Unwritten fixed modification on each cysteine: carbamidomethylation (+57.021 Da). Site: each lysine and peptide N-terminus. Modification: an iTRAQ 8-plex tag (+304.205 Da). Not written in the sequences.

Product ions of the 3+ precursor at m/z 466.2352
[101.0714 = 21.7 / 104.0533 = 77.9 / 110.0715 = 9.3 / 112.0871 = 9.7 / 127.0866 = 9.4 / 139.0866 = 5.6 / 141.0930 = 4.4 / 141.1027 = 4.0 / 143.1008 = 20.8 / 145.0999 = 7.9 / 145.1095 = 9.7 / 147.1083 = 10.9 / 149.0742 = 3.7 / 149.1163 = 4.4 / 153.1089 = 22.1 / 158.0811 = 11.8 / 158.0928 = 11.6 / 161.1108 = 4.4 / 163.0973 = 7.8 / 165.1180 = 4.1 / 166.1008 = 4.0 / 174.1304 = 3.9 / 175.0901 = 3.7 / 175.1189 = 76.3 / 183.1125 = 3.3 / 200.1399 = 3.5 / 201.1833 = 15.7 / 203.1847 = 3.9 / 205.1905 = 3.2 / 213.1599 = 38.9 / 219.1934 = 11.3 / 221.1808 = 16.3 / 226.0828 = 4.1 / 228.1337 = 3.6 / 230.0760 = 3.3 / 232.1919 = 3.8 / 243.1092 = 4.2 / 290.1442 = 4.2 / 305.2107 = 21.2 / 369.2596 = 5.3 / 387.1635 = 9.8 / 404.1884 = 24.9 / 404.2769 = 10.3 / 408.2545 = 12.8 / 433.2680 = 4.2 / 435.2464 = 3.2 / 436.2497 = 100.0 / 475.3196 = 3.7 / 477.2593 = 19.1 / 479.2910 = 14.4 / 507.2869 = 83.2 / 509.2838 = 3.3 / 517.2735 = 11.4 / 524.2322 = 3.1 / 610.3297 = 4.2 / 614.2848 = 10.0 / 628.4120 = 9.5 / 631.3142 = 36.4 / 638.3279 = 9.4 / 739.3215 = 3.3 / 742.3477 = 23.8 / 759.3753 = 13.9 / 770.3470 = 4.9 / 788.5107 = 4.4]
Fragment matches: 175.1189 = y1 +R, 290.1442 = y2 +D, 404.1884 = y3 +N, 517.2735 = y4 +L, 631.3142 = y5 +N, 759.3753 = y6 +Q, 436.2497 = b1 +M, 507.2869 = b2 +A, 638.3279 = b3 +M, 158.0928 = y1-17, 387.1635 = y3-17, 614.2848 = y5-17, 742.3477 = y6-17, 408.2545 = a1, 479.2910 = a2, 610.3297 = a3, 200.1399 = internal NL-28, 228.1337 = internal NL, 230.0760 = internal ND, 243.1092 = internal QN, 101.0714 = Q immonium, 104.0533 = M immonium, 112.0871 = R-17 immonium, 305.2107 = tag ion
Possible peptides:
#1 MAMQNLNDR 0.99
Modified residues: only the fixed ones | Mass error: -4.9 ppm | Backbone bonds with an ion: 8 of 8

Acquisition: Digest: trypsin. Recorded on Q Exactive.